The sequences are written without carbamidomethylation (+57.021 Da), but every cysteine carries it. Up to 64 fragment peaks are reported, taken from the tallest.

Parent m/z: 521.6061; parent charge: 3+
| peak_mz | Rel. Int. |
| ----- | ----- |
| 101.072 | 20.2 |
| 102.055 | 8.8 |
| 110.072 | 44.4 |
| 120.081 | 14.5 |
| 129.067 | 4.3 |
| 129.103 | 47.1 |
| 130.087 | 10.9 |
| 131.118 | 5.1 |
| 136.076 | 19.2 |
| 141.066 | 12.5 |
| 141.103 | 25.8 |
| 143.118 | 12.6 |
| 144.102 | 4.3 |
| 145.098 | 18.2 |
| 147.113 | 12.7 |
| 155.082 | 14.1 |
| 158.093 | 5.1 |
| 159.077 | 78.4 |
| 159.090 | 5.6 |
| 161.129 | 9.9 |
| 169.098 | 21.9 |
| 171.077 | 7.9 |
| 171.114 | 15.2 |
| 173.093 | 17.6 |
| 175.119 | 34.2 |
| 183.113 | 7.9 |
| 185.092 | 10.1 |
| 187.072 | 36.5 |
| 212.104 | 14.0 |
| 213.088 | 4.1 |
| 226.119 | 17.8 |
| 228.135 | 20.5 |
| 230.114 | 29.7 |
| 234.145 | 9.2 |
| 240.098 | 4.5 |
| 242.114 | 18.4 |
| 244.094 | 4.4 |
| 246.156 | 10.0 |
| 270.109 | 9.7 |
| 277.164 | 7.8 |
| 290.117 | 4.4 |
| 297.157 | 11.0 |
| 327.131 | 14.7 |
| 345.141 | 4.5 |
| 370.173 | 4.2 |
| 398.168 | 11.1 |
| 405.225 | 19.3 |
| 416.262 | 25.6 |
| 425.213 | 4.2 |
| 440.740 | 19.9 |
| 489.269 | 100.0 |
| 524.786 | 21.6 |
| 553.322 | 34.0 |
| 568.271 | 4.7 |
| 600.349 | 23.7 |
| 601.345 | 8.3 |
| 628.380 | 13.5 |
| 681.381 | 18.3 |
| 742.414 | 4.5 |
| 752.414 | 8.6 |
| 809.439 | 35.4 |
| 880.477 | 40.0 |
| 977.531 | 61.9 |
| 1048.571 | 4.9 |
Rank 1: DATGAVAPAGAQHGIAR
Match confidence: very strong, 99%
Molecular formula: C65H107N23O22 | Precursor mass error: +0.2 ppm | Share of listed intensity explained: 77% | Bonds covered: 12 of 16 | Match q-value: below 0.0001 | Protein: NADH-ubiquinone oxidoreductase 19.3 kDa subunit, mitochondrial (G17A4.170, O47950) | Taxon: Neurospora crassa | Neutral mass: 1561.796 Da
Fragment annotation:
y1+	175.119
y2+	246.156
y4+	416.262
y5+	553.322
y5++	277.164
y6+	681.381
y7+	752.414
y8+	809.439
y8++	405.225
y9+	880.477
y9++	440.740
y10+	977.531
y10++	489.269
y11+	1048.571
y11++	524.786
b2+	187.072
b4+	345.141
y1-NH3+	158.093
b3-H2O+	270.109
b4-H2O+	327.131
b5-H2O+	398.168
b7-H2O+	568.271
a2+	159.077
GA internal	129.067
AP-CO internal	141.103
AV-CO internal	143.118
AT-CO internal	145.098
AT-H2O internal	155.082
AP internal	169.098
AV internal	171.114
AT internal	173.093
ATG-H2O internal	212.104
PAG internal	226.119
GAV internal	228.135
ATG internal	230.114
APAG internal	297.157
PAGAQ internal	425.213
immonium Q	101.072
immonium H	110.072

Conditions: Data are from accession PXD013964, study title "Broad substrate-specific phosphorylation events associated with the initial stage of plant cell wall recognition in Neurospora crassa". The sample was obtained from Neurospora crassa. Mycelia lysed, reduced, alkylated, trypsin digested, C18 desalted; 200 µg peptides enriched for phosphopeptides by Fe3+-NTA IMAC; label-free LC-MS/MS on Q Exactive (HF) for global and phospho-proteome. Sample details: strain: FGSC 2489; genotype: wild type; medium: Vogel's salts, pre-grown on 2% sucrose; treatment: cellobiose; dose: 0.5%; time: 2 minute. Peptides were generated by digestion with trypsin.